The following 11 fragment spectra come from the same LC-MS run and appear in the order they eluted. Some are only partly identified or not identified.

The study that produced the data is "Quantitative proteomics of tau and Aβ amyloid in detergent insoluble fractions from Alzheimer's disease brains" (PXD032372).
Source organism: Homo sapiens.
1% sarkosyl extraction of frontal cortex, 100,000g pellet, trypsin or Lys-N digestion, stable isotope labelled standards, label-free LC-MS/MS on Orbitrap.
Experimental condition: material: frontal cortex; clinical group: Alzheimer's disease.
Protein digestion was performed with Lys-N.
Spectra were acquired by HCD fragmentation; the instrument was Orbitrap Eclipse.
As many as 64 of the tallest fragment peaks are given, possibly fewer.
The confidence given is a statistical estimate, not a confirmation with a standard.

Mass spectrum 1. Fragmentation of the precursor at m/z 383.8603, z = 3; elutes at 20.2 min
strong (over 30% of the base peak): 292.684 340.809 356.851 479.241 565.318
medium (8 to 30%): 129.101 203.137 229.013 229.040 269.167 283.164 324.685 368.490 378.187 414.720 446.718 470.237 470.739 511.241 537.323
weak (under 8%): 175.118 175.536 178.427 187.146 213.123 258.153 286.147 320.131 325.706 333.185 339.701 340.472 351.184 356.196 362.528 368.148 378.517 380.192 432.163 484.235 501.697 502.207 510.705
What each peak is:
- 175.118: y1
- 292.684: y5-64^2+
- 324.685: y5^2+
- 362.528: precursor-64^3+
- 378.187: precursor-17^3+
- 414.720: b7^2+
- 446.718: y7^2+
- 479.241: y8-64^2+
- 502.207: b4
- 511.241: y8^2+
Interpretation: KEEDGLRM[+15.9949]R [85%]
Mods: oxidation on M8
Theoretical neutral mass: 1148.5608 Da
Intensity explained: 38%
Cleavages seen: 5 of 8
Protein: Vesicle-associated membrane protein-associated protein B/C (VAPB, O95292)

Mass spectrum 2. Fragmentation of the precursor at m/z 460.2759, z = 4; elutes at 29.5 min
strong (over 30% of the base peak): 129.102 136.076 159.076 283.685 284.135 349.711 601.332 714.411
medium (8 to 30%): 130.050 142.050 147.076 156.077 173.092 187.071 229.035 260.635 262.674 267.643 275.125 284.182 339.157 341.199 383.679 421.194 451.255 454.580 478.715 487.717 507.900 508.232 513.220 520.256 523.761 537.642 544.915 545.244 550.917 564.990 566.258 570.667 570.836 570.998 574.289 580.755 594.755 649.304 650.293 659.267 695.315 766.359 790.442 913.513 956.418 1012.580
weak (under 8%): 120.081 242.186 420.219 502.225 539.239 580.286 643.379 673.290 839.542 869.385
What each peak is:
- 341.199: y5-17^2+
- 349.711: y5^2+
- 537.642: y14^3+
- 570.667: y15^3+
- 570.836: b11^2+
- 570.998: y15^3+ 13C
- 839.542: b8
Interpretation: KVARTIGISVDPRRRN [85%]
Mods: none
Theoretical neutral mass: 1837.0758 Da
Intensity explained: 14%
Cleavages seen: 4 of 15
Protein: Large ribosomal subunit protein eL13 (RPL13, P26373)

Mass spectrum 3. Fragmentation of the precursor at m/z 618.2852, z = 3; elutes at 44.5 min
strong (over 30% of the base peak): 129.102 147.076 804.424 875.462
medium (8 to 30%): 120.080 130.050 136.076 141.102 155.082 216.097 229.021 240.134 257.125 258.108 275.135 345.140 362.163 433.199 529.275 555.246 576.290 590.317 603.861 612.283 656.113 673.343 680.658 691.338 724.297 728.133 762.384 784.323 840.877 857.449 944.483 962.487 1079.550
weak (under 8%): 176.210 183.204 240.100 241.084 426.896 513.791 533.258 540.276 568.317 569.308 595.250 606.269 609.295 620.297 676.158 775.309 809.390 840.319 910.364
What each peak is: none
Interpretation: none found

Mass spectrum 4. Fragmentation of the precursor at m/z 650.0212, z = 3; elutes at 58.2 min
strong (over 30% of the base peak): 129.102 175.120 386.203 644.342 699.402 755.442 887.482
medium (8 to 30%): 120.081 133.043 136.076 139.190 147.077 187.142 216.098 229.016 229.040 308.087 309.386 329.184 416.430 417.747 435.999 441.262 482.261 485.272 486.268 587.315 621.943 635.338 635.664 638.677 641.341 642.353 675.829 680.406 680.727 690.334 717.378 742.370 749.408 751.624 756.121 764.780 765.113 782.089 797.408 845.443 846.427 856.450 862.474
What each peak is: none
Interpretation: none found

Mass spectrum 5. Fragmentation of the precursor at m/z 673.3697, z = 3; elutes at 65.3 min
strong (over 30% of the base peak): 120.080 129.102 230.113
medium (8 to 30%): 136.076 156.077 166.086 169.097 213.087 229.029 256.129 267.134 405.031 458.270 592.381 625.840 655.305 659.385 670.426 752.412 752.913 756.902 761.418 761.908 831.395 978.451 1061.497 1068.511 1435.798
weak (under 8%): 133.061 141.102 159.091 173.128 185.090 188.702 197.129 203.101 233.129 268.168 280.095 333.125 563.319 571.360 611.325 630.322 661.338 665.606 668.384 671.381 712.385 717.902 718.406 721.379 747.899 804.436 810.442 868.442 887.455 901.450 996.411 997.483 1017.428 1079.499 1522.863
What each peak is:
- 133.061: y1
- 136.076: imm. Y
- 213.087: y2-17
- 230.113: y2
- 256.129: int. ASP
- 268.168: int. PAV
- 625.840: b11^2+
- 717.902: b13^2+
- 718.406: b13^2+ 13C
- 752.412: b14-18^2+
- 752.913: b14-18^2+ 13C
- 761.418: b14^2+
Interpretation: KSIYTRSVVESIASPAVPN [90%]
Mods: none
Theoretical neutral mass: 2017.0844 Da
Intensity explained: 28%
Cleavages seen: 5 of 18
Protein: Serine/threonine-protein kinase PAK 3 (PAK3, O75914)

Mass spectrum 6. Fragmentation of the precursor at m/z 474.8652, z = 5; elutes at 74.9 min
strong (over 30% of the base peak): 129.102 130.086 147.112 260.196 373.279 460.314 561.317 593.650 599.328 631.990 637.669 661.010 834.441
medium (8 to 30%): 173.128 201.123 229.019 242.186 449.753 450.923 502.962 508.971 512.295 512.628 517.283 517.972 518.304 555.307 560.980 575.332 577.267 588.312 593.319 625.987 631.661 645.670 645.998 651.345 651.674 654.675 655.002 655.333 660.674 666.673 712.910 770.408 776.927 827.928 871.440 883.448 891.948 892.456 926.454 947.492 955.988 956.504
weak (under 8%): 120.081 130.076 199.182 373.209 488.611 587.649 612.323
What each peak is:
- 120.081: b2-18^2+
- 129.102: y1-18
- 130.086: y1-17
- 147.112: y1
- 242.186: y2-18
- 260.196: y2
- 373.279: y3
- 449.753: b7^2+
- 460.314: y4
- 517.972: b13^3+
- 518.304: b13^3+ 13C
- 560.980: b14^3+
- 561.317: b14^3+ 13C
- 575.332: y5
- 599.328: b15^3+
- 637.669: b16^3+
- 666.673: b17^3+
- 947.492: b16-17^2+
- 955.988: b16^2+
Interpretation: KQDELKRIARELAEDDSILK [90%]
Mods: none
Theoretical neutral mass: 2369.2914 Da
Intensity explained: 48%
Cleavages seen: 8 of 19
Protein: ATP synthase F(0) complex subunit e, mitochondrial (ATP5ME, P56385)

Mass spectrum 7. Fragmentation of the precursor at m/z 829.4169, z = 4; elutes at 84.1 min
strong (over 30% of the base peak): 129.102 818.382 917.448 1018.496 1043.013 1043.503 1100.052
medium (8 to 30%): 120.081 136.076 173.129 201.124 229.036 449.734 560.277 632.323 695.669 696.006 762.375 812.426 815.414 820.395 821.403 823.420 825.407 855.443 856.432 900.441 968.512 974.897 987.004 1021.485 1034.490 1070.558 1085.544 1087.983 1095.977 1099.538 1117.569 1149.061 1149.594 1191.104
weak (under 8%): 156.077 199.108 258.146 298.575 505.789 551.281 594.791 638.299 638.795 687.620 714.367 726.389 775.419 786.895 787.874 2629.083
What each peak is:
- 120.081: imm. F
- 201.124: y2-18
- 258.146: int. TVG
- 560.277: b5
- 632.323: y5
- 695.669: b18^3+
- 696.006: b18^3+ 13C
- 818.382: y7
- 900.441: b15^2+
- 917.448: y8
- 1018.496: y9
- 1034.490: b18-17^2+
- 1043.013: b18^2+
- 1070.558: b28^3+
- 1099.538: b19^2+
- 1117.569: y10
- 1149.061: b20^2+
- 1191.104: b21-17^2+
Interpretation: KNMSVHLSPC[+57.0215]FRDVQIGDIVTVGEC[+57.0215]RPLS [90%]
Mods: carbamidomethylation on C10 and carbamidomethylation on C25
Theoretical neutral mass: 3313.6370 Da
Intensity explained: 44%
Cleavages seen: 9 of 28
Protein: Small ribosomal subunit protein uS17 (RPS11, P62280)

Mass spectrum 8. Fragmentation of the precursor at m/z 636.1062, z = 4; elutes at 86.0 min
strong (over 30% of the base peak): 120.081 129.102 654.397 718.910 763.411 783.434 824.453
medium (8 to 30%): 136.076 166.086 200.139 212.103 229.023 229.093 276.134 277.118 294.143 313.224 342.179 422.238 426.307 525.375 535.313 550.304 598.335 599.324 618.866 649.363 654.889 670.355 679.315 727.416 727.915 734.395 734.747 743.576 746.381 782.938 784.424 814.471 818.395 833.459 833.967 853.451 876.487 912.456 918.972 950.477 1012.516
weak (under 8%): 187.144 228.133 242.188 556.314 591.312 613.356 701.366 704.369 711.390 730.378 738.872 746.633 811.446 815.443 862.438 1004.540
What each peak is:
- 120.081: imm. F
- 166.086: y1
- 200.139: b2
- 228.133: int. LN
- 229.093: int. NN
- 242.188: int. IK
- 276.134: y2-18
- 277.118: y2-17
- 294.143: y2
- 313.224: b3
- 342.179: int. LNN
- 422.238: y3
- 426.307: b4
- 525.375: b5
- 535.313: y4
- 618.866: b11^2+
- 649.363: y5
- 654.397: b12^2+
- 701.366: y12-17^2+
- 718.910: b13^2+
- 746.381: y6-17
- 763.411: y6
- 782.938: b14^2+
- 783.434: b14^2+ 13C
- 824.453: b15-18^2+
- 833.459: b15^2+
- 833.967: b15^2+ 13C
- 876.487: y7
Interpretation: KALIVEPSRELAEQTLNNIKQF [99%]
Mods: none
Theoretical neutral mass: 2540.3962 Da
Intensity explained: 54%
Cleavages seen: 15 of 21
Protein: ATP-dependent RNA helicase DDX1 (DDX1, Q92499)

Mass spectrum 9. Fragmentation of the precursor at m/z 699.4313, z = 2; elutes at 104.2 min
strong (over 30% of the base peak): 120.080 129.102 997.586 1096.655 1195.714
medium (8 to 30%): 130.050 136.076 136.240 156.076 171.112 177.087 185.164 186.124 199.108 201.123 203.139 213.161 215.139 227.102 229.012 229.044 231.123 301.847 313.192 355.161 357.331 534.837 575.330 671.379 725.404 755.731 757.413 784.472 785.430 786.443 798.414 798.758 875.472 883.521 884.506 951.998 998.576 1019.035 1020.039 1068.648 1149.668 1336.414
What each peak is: none
Interpretation: not identified

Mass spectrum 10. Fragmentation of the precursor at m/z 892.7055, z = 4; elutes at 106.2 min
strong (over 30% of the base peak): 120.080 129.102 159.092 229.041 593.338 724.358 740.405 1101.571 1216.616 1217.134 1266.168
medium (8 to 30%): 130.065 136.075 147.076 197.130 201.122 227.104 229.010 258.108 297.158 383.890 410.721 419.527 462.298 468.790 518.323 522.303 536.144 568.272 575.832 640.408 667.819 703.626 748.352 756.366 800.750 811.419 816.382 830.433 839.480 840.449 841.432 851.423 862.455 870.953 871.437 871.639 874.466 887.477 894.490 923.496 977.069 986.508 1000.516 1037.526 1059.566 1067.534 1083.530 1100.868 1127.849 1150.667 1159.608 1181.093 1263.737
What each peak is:
- 159.092: imm. W
- 462.298: y4
- 568.272: b10^2+
- 593.338: y5
- 667.819: b12^2+
- 724.358: b6
- 811.419: b22^3+
- 851.423: y7
- 1037.526: y27^3+
- 1216.616: b22^2+
- 1217.134: y21^2+
- 1266.168: b23^2+
Interpretation: KLESEHPDQAQAILSRLAEISDVWEEMKTTL [90%]
Mods: none
Theoretical neutral mass: 3566.7927 Da
Intensity explained: 25%
Cleavages seen: 9 of 30
Protein: Spectrin beta chain, non-erythrocytic 1 (SPTBN1, Q01082)

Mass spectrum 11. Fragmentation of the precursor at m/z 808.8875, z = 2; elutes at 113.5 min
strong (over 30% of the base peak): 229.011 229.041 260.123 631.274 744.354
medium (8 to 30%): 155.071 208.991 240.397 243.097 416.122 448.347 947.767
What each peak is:
- 243.097: b2
- 260.123: y3
- 631.274: b5
- 744.354: b6
Interpretation: [+42.0106]-AELQM[+15.9949]LLEEEIPSG [90%]
Mods: acetylation on the N-terminus and oxidation on M5
Theoretical neutral mass: 1615.7651 Da
Intensity explained: 47%
Cleavages seen: 4 of 13
Protein: Abl interactor 1 (ABI1, Q8IZP0)